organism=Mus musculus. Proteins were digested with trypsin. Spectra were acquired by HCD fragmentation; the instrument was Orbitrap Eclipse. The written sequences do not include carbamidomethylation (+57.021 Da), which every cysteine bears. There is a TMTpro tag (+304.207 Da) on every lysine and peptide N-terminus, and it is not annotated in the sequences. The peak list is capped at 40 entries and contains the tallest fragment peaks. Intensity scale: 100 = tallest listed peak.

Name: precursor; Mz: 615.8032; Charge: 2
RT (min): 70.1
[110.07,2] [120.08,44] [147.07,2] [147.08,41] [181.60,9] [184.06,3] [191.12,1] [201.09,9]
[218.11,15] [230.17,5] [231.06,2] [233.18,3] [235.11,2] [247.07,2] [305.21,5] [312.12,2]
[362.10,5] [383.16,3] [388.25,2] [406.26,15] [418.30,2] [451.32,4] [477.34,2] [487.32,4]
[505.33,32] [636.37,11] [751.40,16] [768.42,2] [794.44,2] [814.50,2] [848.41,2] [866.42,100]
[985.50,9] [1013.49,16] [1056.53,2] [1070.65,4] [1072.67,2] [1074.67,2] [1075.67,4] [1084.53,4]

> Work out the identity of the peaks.
147.08 (y1 +Q); 218.11 (y2 +A); 406.26 (b1 +T); 505.33 (b2 +V); 636.37 (b3 +M); 751.40 (b4 +D); 866.42 (b5 +D); 1013.49 (b6 +F); 1084.53 (b7 +A); 201.09 (y2-NH3); 487.32 (b2-H2O); 848.41 (b5-H2O); 477.34 (a2); 985.50 (a6); 1056.53 (a7); 231.06 (int DD); 247.07 (int MD); 362.10 (int MDD); 120.08 (F immonium); 305.21 (whole tag)

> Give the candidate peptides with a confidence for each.
  TVMDDFAQ 99%

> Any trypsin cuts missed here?
Zero.

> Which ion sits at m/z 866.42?
Ion: b5. m/z: 866.42. Corresponds to the first 5 residues (TVMDD), charge 1+.

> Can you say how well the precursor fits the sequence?
The calculated m/z equals 615.8034; accordingly, the error equals -0.4 ppm.

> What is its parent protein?
Albumin (Alb, P07724), residues 570 to 577.